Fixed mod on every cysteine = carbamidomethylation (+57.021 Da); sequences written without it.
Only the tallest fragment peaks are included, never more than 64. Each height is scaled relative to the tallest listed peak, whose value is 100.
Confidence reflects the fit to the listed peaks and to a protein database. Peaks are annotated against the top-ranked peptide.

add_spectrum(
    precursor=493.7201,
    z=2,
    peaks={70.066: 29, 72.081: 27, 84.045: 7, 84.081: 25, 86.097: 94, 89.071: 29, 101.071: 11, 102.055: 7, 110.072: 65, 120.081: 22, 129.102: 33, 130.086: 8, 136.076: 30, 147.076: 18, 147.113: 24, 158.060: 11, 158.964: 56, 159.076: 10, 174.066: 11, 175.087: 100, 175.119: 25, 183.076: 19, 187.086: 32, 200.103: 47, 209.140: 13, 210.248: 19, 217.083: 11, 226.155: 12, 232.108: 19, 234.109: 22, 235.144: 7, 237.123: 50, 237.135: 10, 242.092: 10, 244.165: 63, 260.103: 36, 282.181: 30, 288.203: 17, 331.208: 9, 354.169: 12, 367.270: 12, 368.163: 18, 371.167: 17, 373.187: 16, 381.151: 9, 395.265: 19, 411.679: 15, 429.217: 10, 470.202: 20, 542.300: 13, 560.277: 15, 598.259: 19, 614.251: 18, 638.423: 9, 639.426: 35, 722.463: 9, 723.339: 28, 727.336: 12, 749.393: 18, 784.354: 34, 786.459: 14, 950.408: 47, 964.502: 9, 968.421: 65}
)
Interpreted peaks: 175.087: a1, 86.097: immonium L/I, 110.072: immonium H, 260.103: b2, 784.354: y7, 234.109: y2, 470.202: b4-H2O, 232.108: a2, 598.259: b5-H2O, 368.163: b6-H2O(2+), 614.251: y5, 147.076: y1, 371.167: y3, 373.187: b3, 411.679: b7-H2O(2+), 727.336: y6, 101.071: immonium Q, 217.083: y2-NH3, 242.092: b2-H2O, 381.151: internal-DQH, 84.045: immonium Q-NH3
Putative peptide: W[+15.9949]GLDQHSQ (strong)
Formula: C42H59N13O15
Calculated mass: 985.4254 Da
Mass error: +0.3 ppm
Explained intensity: 37%
From protein: ABC uptake transporter, permease protein (NVIE_024170, A0A060HU95)
Location: 270-277
Taxon: Nitrososphaera viennensis
Precursor neutral mass: 985.426 Da
Residues the ladder does not order: D4-Q5

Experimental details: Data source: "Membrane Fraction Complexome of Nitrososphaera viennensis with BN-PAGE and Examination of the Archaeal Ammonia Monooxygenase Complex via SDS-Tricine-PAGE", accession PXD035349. organism=Nitrososphaera viennensis EN76. The proteins had been digested by trypsin. Recorded on Q Exactive HF. Fragment peaks have been charge-reduced to 1+ wherever their charge could be determined.